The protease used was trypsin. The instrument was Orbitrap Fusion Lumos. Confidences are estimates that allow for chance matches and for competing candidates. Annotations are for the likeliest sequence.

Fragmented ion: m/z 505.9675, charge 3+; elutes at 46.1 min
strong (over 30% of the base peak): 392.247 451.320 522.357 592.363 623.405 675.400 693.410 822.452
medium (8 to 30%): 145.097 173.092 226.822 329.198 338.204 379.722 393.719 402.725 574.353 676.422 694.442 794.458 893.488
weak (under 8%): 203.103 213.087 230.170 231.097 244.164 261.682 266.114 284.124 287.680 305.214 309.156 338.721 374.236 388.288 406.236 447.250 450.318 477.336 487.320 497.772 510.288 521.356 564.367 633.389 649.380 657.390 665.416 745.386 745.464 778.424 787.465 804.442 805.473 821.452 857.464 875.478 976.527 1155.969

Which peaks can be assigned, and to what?
145.097 = internal AT-CO, 173.092 = internal AT, 203.103 = internal TE-CO, 213.087 = internal TE-H2O, 231.097 = internal TE, 261.682 = y2 2+, 305.214 = tag ion, 338.721 = y4-H2O 2+, 392.247 = b1, 451.320 = y1, 477.336 = a2, 487.320 = b2-H2O, 497.772 = y7-NH3 2+, 522.357 = y2, 564.367 = a3, 574.353 = b3-H2O, 592.363 = b3, 623.405 = y3, 665.416 = a4, 675.400 = b4-H2O, 693.410 = b4, 694.442 = y4, 794.458 = a5, 804.442 = b5-H2O, 805.473 = y5-H2O, 822.452 = b5, 875.478 = b6-H2O, 893.488 = b6, 976.527 = b7-H2O

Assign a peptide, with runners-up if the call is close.
#1 (+304.21)-SLSTEATAK(+304.21) - 0.99

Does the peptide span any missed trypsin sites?
No site was missed.

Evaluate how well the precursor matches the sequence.
With a calculated m/z of 505.9673, the error comes to +0.4 ppm.